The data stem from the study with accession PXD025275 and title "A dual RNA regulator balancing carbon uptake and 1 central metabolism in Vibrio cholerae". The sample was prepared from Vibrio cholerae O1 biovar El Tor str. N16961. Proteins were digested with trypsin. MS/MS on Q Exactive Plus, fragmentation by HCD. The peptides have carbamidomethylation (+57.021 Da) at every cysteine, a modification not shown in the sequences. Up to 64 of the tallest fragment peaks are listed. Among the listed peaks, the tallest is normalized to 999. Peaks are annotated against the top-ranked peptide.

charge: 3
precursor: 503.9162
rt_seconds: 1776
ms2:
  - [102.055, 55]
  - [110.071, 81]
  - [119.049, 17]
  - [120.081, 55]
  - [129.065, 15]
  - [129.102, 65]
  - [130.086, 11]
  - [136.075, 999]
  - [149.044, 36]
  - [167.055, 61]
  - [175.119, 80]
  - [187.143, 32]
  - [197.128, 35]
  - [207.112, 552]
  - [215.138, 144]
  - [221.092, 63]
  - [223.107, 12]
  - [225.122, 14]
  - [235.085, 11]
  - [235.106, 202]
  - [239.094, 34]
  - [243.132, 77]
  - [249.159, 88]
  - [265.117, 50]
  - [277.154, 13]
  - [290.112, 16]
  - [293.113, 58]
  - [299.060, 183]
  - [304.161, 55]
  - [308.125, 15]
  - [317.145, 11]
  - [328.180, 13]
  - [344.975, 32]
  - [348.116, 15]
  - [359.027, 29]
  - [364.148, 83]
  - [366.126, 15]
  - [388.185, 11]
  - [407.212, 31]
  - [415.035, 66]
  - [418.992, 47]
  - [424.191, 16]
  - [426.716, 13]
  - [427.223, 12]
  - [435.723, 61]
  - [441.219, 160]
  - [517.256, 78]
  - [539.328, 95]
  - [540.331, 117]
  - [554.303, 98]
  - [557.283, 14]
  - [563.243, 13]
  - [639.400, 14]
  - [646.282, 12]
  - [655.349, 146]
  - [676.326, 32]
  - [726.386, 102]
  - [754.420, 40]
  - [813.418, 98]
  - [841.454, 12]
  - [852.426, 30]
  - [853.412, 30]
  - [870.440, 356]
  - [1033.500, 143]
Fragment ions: y1 at 175.119; y2 at 304.161; y3 at 441.219; y4 at 554.303; y5 at 655.349; y5^2 at 328.180; y6 at 726.386; y7 at 813.418; y7^2 at 407.212; y8 at 870.440; y8^2 at 435.723; y9 at 1033.500; y9^2 at 517.256; b2 at 235.106; b3 at 364.148; y3-17 at 424.191; y8-18 at 852.426; y8-17 at 853.412; y8-18^2 at 426.716; a2 at 207.112; internal-TI-28 at 187.143; internal-TI-18 at 197.128; internal-TI at 215.138; internal-YG at 221.092; internal-EL-18 at 225.122; internal-EL at 243.132; internal-LY-28 at 249.159; internal-YE-28 at 265.117; internal-LY at 277.154; internal-YGS-18 at 290.112; internal-YE at 293.113; internal-YGS at 308.125; internal-GSAT at 317.145; immonium E at 102.055; immonium H at 110.071; immonium Y at 136.075
ID: AYELYGSATIHER
Match confidence: secure, 99%
PTMs: none | Calculated mass: 1508.7260 Da | Mass error: +0.5 ppm | Share of listed intensity explained: 79% | From protein: CTP synthase (pyrG, Q9KPC4)